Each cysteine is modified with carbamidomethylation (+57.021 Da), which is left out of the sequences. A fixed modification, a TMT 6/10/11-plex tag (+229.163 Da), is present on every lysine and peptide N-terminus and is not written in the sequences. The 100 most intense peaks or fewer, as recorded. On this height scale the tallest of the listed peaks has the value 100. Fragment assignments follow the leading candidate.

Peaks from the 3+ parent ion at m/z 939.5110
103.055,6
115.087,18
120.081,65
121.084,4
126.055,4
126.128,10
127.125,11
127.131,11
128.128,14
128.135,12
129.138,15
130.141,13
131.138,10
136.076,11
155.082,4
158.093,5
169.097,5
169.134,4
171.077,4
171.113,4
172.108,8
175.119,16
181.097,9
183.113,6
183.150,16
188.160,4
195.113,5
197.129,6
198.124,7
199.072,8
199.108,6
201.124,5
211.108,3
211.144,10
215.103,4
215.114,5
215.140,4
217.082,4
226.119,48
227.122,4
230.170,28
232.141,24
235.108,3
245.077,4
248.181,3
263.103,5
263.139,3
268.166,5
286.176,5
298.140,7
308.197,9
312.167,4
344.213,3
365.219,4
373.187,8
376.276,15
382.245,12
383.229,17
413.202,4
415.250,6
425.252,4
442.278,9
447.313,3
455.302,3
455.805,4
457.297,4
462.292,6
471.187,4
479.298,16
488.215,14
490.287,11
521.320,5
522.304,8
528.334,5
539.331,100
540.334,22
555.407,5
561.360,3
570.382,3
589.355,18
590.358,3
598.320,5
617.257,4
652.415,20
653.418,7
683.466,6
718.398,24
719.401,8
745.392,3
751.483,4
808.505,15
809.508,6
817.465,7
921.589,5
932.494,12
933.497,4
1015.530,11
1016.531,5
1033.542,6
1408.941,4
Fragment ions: 175.119 [y1] | 232.141 [y2] | 442.278 [y4] | 539.331 [y5] | 652.415 [y6] | 751.483 [y7] | 808.505 [y8] | 921.589 [y9] | 490.287 [b2] | 589.355 [b3] | 718.398 [b4] | 817.465 [b5] | 932.494 [b6] | 1033.542 [b7] | 158.093 [y1-NH3] | 215.114 [y2-NH3] | 425.252 [y4-NH3] | 522.304 [y5-NH3] | 1015.530 [b7-H2O] | 462.292 [a2] | 561.360 [a3] | 169.134 [int VP-CO] | 171.113 [int IG] | 183.150 [int LP-CO] | 195.113 [int PP] | 197.129 [int VP] | 198.124 [int PQ-CO] | 199.072 [int DT-H2O] | 211.144 [int LP] | 215.103 [int VD] | 217.082 [int DT] | 226.119 [int PQ] | 235.108 [int FD-CO] | 245.077 [int DE] | 263.103 [int FD] | 263.139 [int YV] | 268.166 [int PIG] | 308.197 [int LPP] | 365.219 [int PPIG] | 373.187 [int PQF] | 488.215 [int PQFD] | 617.257 [int PQFDE] | 120.081 [immonium F] | 136.076 [immonium Y] | 230.170 [tag ion] | 126.128 [reporter ion] | 127.125 [reporter ion] | 127.131 [reporter ion] | 128.128 [reporter ion] | 128.135 [reporter ion] | 129.138 [reporter ion] | 130.141 [reporter ion] | 131.138 [reporter ion] | 121.084 [immonium F M+1] | 227.122 [int PQ M+1] | 540.334 [y5 M+1] | 590.358 [b3 M+1] | 653.418 [y6 M+1] | 719.401 [b4 M+1] | 809.508 [y8 M+1] | 933.497 [b6 M+1] | 1016.531 [b7-H2O M+1]
Leading candidate: PYVEVDTFVPQFDEIGVLPPIGR - 0.99
Mods: only the fixed ones; Error: +4.0 ppm; Explained intensity: 76%; Neutral mass: 2815.511 Da; Stretches of unproven order: P1-Y2, F8-E14, P20-I21

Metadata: Organism(s): Emiliania huxleyi. Proteins were digested with trypsin. Instrument and fragmentation method: Q Exactive HF, HCD.